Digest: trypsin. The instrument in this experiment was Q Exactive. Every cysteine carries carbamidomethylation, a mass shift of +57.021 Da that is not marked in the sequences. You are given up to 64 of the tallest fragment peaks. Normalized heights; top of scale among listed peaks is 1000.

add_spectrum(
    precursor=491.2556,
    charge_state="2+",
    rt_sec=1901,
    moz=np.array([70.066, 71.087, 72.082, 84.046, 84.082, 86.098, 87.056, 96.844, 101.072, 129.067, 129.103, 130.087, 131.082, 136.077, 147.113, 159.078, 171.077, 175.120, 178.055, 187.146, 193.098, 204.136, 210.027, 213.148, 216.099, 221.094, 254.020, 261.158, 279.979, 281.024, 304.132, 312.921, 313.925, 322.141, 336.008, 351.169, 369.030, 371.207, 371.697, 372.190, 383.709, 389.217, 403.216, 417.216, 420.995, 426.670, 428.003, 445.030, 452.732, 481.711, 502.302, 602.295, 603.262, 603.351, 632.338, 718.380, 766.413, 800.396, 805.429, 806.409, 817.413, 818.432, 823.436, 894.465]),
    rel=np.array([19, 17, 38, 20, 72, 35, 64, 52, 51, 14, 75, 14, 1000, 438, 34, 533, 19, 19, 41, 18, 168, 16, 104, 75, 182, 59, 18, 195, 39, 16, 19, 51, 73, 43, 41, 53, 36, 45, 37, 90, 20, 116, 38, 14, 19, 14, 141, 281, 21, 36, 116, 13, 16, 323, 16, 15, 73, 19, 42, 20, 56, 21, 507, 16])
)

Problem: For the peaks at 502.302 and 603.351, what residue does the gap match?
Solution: The distance between the peaks is 101.049, which fits the residue mass of threonine (T), 101.048.

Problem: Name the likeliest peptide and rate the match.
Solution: SAGYTLQGGK [firm]

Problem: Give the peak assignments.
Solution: 84.046 -> Imm-Q-NH3, 84.082 -> Imm-K-NH3, 86.098 -> Imm-L/I, 101.072 -> Imm-Q, 129.067 -> internal-AG, 129.103 -> y1-H2O, 130.087 -> y1-NH3, 131.082 -> a2, 136.077 -> Imm-Y, 147.113 -> y1, 159.078 -> b2, 193.098 -> internal-GY-CO, 204.136 -> y2, 216.099 -> b3, 221.094 -> internal-GY, 261.158 -> y3, 304.132 -> internal-GYT-H2O, 322.141 -> internal-GYT, 371.207 -> y4-H2O, 372.190 -> y4-NH3, 383.709 -> y7²⁺, 389.217 -> y4, 403.216 -> y8-H2O²⁺, 502.302 -> y5, 603.351 -> y6, 766.413 -> y7, 805.429 -> y8-H2O, 806.409 -> y8-NH3, 823.436 -> y8